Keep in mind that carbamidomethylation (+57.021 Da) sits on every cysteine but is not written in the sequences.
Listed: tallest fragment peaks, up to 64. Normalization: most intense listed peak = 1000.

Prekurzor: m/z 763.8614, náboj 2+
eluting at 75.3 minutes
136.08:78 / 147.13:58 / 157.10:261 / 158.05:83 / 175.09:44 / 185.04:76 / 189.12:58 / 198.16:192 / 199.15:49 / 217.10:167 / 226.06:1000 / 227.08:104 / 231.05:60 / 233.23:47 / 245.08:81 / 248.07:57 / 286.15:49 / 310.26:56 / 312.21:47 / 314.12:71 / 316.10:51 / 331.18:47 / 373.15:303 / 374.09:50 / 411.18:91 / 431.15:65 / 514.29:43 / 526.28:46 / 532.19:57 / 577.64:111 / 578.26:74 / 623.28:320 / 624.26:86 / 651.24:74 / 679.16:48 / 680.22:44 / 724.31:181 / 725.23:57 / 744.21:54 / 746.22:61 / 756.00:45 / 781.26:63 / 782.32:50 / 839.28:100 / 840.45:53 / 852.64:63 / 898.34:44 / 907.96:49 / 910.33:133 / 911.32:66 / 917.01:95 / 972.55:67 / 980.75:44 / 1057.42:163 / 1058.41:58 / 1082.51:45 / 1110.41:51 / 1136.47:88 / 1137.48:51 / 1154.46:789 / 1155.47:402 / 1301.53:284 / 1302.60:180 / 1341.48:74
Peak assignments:
m/z 147.13: y1 +K
m/z 310.26: y2 +Y
m/z 411.18: y3 +T
m/z 526.28: y4 +D
m/z 623.28: y5 +P
m/z 724.31: y6 +T
m/z 839.28: y7 +D
m/z 910.33: y8 +A
m/z 1057.42: y9 +F
m/z 1154.46: y10 +P
m/z 577.64: y10²⁺
m/z 1301.53: y11 +F
m/z 651.24: y11²⁺
m/z 226.06: b2 +PQ
m/z 373.15: b3 +F
m/z 1136.47: y10-H2O
m/z 198.16: a2
m/z 136.08: imm. Y
m/z 374.09: b3+i
m/z 624.26: y5+i
m/z 725.23: y6+i
m/z 840.45: y7+i
m/z 911.32: y8+i
m/z 1058.41: y9+i
m/z 1155.47: y10+i
m/z 1302.60: y11+i
Assignment: PQFPFADTPDTYK
P(correct): 99%
Could also be: none close
Theoretical neutral mass: 1525.7089 Da
Intensity explained: 66%
Source protein: Titin (TTN, Q8WZ42)
Location: 879-891
Protein's organism: Homo sapiens
Neutral mass: 1525.708 Da

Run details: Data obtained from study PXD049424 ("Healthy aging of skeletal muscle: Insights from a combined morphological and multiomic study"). The sample was taken from Homo sapiens. Sample conditions: material: skeletal muscle biopsy; clinical group: healthy (no neuromuscular disorder); extract: whole tissue protein lysate, tryptic digest. Proteolytic enzyme: trypsin. Fragmentation by HCD; spectra measured on Orbitrap Fusion Lumos. Fragment tolerance: 0.5 m/z.